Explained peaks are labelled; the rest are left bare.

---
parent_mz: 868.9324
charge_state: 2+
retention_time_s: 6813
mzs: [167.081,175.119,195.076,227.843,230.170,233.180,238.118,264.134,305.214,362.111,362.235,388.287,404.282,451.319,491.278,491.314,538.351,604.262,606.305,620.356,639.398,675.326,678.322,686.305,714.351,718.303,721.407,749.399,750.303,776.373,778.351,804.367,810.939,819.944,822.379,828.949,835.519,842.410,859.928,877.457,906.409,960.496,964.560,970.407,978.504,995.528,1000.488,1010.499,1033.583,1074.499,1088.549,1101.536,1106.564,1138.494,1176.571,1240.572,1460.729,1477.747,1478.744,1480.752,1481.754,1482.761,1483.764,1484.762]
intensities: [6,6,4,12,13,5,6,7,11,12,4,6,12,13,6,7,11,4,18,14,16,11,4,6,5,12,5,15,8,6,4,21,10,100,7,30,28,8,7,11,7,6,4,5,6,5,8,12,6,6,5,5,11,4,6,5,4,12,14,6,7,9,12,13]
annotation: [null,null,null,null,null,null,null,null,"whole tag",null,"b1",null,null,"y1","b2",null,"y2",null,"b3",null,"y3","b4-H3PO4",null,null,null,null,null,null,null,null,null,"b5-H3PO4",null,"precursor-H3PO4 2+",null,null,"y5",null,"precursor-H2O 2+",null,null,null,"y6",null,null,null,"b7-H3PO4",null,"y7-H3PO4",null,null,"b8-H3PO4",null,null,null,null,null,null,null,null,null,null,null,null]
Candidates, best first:
1) [TMTpro]-GEDS[Phospho]EPVTSK[TMTpro] (0.99)
Modified residues: a TMTpro tag on the N-terminus, phosphorylation on S4 and a TMTpro tag on K10; Error: -1.4 ppm; Share of listed intensity explained: 40%; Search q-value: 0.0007; Observed mass: 1735.850 Da; Stretches of unproven order: P6-V7

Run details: The biological source of the sample is Homo sapiens. Sample details: method: TMTpro 18-plex, Orbitrap HCD MS2. The sample was digested using trypsin. The experiment used HCD for fragmentation.